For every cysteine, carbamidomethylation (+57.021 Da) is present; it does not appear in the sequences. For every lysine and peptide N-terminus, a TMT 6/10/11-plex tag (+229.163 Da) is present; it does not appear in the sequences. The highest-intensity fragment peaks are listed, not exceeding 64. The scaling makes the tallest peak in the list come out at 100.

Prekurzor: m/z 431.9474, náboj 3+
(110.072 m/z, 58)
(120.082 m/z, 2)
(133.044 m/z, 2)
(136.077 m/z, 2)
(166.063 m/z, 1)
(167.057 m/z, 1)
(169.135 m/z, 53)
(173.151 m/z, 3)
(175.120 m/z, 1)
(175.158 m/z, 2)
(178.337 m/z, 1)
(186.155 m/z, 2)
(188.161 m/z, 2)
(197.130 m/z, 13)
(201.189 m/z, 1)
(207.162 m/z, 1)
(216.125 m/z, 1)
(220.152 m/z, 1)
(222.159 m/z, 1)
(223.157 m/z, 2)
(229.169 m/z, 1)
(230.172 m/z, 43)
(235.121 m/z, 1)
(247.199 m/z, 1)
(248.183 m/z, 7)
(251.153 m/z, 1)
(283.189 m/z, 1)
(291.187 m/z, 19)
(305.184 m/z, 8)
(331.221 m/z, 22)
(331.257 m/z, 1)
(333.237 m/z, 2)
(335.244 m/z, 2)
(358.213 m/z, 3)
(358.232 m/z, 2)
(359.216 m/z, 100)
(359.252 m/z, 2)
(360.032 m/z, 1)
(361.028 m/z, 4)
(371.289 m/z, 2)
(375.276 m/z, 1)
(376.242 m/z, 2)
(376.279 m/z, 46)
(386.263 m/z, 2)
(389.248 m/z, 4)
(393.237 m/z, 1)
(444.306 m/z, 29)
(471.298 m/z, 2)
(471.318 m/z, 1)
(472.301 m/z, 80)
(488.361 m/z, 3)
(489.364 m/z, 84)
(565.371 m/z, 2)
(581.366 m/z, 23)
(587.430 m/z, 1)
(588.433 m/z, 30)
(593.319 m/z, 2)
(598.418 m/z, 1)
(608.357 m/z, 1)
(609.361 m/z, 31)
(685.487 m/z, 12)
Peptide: ELHPVLK (0.99)
Modifications: only the fixed ones
Chemical formula: C55[13C]8H106N12[15N]2O14
Precursor error: -1.4 ppm
Share of listed intensity explained: 87%
Protein: Filaggrin-2 (FLG2, Q5D862)
Residues: 40-46
Precursor neutral mass: 1292.820 Da
Order not shown by the fragments: none
Labelled peaks: [(376.28, "y(1)"), (489.36, "y(2)"), (588.43, "y(3)"), (685.49, "y(4)"), (229.17, "y(4)+++"), (359.22, "b(1)"), (472.30, "b(2)"), (609.36, "b(3)"), (305.18, "b(3)++"), (359.25, "y(1)-NH3"), (331.22, "a(1)"), (444.31, "a(2)"), (581.37, "a(3)"), (169.14, "int(PV-CO)"), (197.13, "int(PV)"), (223.16, "int(LH-CO)"), (235.12, "int(HP)"), (251.15, "int(LH)"), (110.07, "imm H"), (230.17, "intact tag")]

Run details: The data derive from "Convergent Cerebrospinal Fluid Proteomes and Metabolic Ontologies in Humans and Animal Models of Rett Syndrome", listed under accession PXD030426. The study covers Homo sapiens and Rattus norvegicus. The peptides come from proteins digested with trypsin. Acquisition: HCD on Orbitrap Fusion Lumos.